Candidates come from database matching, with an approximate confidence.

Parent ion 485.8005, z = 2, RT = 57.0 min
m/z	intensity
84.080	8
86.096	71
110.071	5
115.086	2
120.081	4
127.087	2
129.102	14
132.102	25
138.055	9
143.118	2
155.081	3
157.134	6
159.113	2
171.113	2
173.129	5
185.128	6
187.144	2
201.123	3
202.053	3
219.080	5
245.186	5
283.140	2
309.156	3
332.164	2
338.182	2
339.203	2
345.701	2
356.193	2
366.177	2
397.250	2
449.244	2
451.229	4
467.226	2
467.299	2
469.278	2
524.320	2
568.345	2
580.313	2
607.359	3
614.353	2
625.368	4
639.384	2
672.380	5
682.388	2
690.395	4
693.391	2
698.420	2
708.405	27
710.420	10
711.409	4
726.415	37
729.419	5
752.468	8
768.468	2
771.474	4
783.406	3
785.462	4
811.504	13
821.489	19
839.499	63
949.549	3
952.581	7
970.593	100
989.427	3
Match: KLGPAGTTIL, probability 99%
Mods: none
Molecular formula: C44H79N11O13
Theoretical neutral mass: 969.5859 Da
Precursor error: +0.6 ppm
Intensity explained: 72%
Cleavages seen: 6 of 9
Species: Homo sapiens
Peaks accounted for:
y1	132.102
y2	245.186
y8	729.419
b5	467.299
b6	524.320
b7	625.368
b8	726.415
b9	839.499
y8-H2O	711.409
b7-H2O	607.359
b8-H2O	708.405
b9-H2O	821.489
a8	698.420
a9	811.504
prec	970.593
internal GP-CO	127.087
internal LG-CO	143.118
internal GP	155.081
internal LG	171.113
internal GPAG	283.140
internal LGPA	339.203
K-NH3 immonium	84.080
L/I immonium	86.096

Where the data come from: Taxonomy: Homo sapiens. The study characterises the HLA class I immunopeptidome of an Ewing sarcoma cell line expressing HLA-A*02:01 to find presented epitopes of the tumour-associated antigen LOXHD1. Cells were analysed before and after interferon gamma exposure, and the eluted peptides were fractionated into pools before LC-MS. Conditions of this sample: run type: fraction series; strain: SK-N-MC expressing HLA-A*02:01; material: cells; health: Ewing sarcoma; treatment: untreated; extract: HLA class I peptides (bb7.2 immunoprecipitation); fraction: 10. Measurement was carried out with no protease digestion. The instrument used was Orbitrap Fusion.